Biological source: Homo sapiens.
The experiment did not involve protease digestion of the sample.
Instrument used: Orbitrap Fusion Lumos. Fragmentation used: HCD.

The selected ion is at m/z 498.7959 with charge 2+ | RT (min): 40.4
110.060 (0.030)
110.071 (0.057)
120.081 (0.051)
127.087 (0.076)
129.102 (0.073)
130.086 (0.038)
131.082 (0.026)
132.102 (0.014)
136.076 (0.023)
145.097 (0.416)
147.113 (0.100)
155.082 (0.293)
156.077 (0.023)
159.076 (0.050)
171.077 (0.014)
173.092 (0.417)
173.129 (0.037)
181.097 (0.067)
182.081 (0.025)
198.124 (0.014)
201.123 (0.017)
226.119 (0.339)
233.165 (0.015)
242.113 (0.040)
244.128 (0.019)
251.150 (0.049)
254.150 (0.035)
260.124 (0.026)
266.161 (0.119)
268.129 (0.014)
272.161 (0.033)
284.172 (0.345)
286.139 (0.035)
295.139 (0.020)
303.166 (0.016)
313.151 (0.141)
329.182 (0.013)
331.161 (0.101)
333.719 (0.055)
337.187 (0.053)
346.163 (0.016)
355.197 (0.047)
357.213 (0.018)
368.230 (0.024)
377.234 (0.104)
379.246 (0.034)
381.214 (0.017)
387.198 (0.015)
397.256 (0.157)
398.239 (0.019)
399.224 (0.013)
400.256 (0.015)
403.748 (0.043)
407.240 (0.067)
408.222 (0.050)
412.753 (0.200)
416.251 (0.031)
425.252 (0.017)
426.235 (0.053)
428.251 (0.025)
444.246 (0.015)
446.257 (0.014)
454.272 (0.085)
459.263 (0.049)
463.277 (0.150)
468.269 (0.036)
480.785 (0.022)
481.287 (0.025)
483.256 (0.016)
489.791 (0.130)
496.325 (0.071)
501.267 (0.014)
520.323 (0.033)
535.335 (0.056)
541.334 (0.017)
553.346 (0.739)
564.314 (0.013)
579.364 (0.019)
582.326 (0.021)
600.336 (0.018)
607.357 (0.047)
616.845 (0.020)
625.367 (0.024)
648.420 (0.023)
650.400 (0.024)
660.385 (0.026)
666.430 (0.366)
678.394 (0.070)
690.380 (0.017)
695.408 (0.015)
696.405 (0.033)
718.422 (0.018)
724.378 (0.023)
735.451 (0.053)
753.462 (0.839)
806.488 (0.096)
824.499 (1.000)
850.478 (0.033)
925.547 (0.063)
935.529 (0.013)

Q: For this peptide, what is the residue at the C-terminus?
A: K = lysine.

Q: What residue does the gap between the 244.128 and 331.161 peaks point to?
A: Subtraction gives 87.033, which matches the residue mass of serine (S) (87.032).

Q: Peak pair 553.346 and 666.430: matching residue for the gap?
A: The gap equals 113.084 and corresponds to leucine or isoleucine (L/I), which has a residue mass of 113.084.

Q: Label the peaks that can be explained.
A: 147.113 is y1; 284.172 is y2; 397.256 is y3; 496.325 is y4; 553.346 is y5; 666.430 is y6; 333.719 is y6²⁺; 753.462 is y7; 377.234 is y7²⁺; 824.499 is y8; 412.753 is y8²⁺; 925.547 is y9; 463.277 is y9²⁺; 173.092 is b2; 244.128 is b3; 331.161 is b4; 444.246 is b5; 501.267 is b6; 600.336 is b7; 850.478 is b9; 129.102 is y1-H2O; 130.086 is y1-NH3; 266.161 is y2-H2O; 379.246 is y3-H2O; 735.451 is y7-H2O; 368.230 is y7-H2O²⁺; 806.488 is y8-H2O; 403.748 is y8-H2O²⁺; 454.272 is y9-H2O²⁺; 155.082 is b2-H2O; 226.119 is b3-H2O; 313.151 is b4-H2O; 426.235 is b5-H2O; 483.256 is b6-H2O; 582.326 is b7-H2O; 695.408 is b8-H2O; 145.097 is a2; 303.166 is a4; 416.251 is a5; 489.791 is precursor-H2O²⁺; 131.082 is AS-CO internal; 159.076 is AS internal; 173.129 is SL-CO internal; 201.123 is SL internal; 242.113 is TAS-H2O internal; 251.150 is IH internal; 254.150 is ASL-H2O internal; 260.124 is TAS internal; 272.161 is ASL internal; 329.182 is ASLG internal; 357.213 is SLGV internal; 407.240 is GVIH internal; 110.071 is imm H

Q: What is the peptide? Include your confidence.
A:
1. ATASLGVIHK | 99%